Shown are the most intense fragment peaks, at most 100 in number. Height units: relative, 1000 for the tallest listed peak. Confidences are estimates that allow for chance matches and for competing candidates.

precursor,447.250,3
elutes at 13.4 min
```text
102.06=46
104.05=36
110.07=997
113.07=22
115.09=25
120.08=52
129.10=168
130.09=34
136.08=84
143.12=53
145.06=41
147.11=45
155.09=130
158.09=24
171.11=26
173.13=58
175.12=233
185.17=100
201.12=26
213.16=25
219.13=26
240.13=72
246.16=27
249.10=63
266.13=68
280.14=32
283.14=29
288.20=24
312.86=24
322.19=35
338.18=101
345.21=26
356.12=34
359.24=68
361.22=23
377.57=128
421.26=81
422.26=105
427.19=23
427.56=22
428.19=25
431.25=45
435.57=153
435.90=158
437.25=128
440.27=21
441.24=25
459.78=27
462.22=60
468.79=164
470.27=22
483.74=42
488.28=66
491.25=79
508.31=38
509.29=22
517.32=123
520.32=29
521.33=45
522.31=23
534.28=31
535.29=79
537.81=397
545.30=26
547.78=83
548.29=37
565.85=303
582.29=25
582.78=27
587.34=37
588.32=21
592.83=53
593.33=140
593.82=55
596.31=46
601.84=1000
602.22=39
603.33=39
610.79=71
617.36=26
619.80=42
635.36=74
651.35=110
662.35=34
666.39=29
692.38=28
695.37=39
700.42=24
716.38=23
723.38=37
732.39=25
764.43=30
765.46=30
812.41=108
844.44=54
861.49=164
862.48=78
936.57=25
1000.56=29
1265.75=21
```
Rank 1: HQGRPLYELAR, 0.99
Modifications: none | Formula: C59H94N20O16 | Explained intensity: 50% | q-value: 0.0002 | Protein match: tRNA pseudouridine synthase B (truB, A0A4P6HK64) | Protein positions: 131-141 | Order taken from the database: none
Peak assignments:
102.06	imm(E)
110.07	imm(H)
136.08	imm(Y)
158.09	y1-NH3
175.12	y1
240.13	b4^2
246.16	y2
249.10	b2-NH3
266.13	b2
280.14	b5-NH3^2
359.24	y3
431.25	y7^2
441.24	p-H2O^3
462.22	b4-NH3
470.27	y4-H2O
488.28	y4
491.25	b8^2
509.29	y8^2
537.81	y9^2
547.78	b9^2
592.83	y10-H2O^2
593.33	y10-NH3^2
601.84	y10^2
651.35	y5
764.43	y6
861.49	y7
1000.56	y8-NH3

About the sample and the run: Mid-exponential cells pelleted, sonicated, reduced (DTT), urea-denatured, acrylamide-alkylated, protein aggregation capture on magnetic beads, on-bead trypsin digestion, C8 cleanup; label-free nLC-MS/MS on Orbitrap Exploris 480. Sample details: material: cells; genotype: wild type; treatment: electron donor: ethanol; dose: 20 mM; medium: sulfate basal medium with cobalt and vitamin B12; time: mid-exponential phase. Protein digestion was performed with trypsin. The peptide ions were fragmented by HCD; the mass spectrometer was Orbitrap Exploris 480.